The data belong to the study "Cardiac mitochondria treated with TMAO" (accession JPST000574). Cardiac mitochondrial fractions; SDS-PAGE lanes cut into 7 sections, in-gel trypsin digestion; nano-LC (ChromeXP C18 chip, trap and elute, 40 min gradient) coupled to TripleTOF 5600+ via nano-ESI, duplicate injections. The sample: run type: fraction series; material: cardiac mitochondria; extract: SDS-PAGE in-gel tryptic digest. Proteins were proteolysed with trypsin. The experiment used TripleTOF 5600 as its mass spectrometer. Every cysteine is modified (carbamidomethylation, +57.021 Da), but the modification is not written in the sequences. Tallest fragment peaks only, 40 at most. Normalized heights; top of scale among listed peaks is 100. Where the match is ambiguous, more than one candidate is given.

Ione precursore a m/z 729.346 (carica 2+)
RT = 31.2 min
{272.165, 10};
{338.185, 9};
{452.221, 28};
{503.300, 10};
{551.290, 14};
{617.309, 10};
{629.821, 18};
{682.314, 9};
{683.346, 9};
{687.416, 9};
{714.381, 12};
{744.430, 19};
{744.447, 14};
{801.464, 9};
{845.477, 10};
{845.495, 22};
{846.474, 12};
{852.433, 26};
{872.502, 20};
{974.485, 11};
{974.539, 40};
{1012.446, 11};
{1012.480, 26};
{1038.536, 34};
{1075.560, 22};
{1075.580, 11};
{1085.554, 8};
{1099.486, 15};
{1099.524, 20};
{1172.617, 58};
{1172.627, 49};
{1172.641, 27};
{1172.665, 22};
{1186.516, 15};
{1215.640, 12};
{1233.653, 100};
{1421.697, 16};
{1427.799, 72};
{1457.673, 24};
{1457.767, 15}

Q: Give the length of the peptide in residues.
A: It contains 13 residues.

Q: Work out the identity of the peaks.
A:
  338.19 y2 +YR
  452.22 y3 +N
  551.29 y4 +V
  852.43 y7 +GLM
  1012.48 y8 +C
  1099.49 y9 +S
  1186.52 y10 +S
  272.17 b3 +GLT
  1457.67 precursor

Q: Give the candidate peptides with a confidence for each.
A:
1. GLTSSCGLMVNYR, 0.99

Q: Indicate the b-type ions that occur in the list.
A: b3.